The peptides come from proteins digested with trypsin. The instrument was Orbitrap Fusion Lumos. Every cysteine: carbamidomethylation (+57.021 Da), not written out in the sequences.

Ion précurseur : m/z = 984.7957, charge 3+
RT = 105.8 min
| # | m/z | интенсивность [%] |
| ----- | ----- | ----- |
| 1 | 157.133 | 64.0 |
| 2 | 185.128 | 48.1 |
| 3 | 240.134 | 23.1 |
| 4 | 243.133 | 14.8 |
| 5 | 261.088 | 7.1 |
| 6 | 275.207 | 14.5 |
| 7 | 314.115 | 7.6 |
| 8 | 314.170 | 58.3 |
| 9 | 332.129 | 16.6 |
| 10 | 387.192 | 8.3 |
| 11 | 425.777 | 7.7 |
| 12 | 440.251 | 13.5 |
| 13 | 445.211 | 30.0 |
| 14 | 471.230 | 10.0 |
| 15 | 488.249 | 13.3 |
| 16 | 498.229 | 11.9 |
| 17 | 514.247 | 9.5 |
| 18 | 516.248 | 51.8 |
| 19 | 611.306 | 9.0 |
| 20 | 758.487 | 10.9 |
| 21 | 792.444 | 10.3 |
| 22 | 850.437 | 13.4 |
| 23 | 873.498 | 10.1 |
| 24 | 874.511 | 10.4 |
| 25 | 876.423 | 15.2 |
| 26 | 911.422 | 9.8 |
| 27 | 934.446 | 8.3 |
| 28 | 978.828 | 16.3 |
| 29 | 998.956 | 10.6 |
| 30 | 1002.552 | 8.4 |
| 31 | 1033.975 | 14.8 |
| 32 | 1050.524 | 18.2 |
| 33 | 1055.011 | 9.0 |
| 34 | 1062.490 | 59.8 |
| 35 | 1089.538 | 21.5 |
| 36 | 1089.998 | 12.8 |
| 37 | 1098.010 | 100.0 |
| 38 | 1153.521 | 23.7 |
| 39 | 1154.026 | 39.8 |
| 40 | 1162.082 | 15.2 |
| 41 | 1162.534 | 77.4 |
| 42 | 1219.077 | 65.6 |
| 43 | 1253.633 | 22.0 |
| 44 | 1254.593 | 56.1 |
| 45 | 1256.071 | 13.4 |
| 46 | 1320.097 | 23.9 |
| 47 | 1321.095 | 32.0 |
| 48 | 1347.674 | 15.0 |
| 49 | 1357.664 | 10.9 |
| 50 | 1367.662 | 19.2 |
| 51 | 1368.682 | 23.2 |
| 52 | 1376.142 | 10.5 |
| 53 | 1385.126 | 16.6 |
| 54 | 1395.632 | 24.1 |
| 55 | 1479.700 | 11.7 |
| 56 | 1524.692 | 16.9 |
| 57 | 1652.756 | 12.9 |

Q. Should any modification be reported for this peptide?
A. No, none to report.

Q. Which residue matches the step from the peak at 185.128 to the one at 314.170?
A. The difference is 129.042, which corresponds to glutamate (E), residue mass 129.043.

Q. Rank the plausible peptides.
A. ALEMAIEAGAEDVKETEDEEERNVFK (99%)

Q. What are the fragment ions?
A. 157.133 -> a2; 185.128 -> b2; 243.133 -> int LE; 261.088 -> int EM; 314.115 -> int EMA-H2O; 314.170 -> b3; 332.129 -> int EMA; 445.211 -> b4; 498.229 -> b5-H2O; 516.248 -> b5; 792.444 -> y6; 876.423 -> y14²⁺; 1033.975 -> y17²⁺; 1050.524 -> y8; 1062.490 -> y18²⁺; 1098.010 -> y19²⁺; 1153.521 -> y20-H2O²⁺; 1154.026 -> y20-NH3²⁺; 1162.534 -> y20²⁺; 1219.077 -> y21²⁺; 1254.593 -> y22²⁺; 1320.097 -> y23²⁺; 1321.095 -> b24-H2O²⁺; 1376.142 -> y24-NH3²⁺; 1395.632 -> y11; 1524.692 -> y12; 1652.756 -> y13

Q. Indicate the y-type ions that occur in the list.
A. y6, y8, y11, y12, y13, y14, y17, y18, y19, y20, y21, y22 and y23.

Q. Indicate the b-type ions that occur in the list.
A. b2, b3, b4 and b5.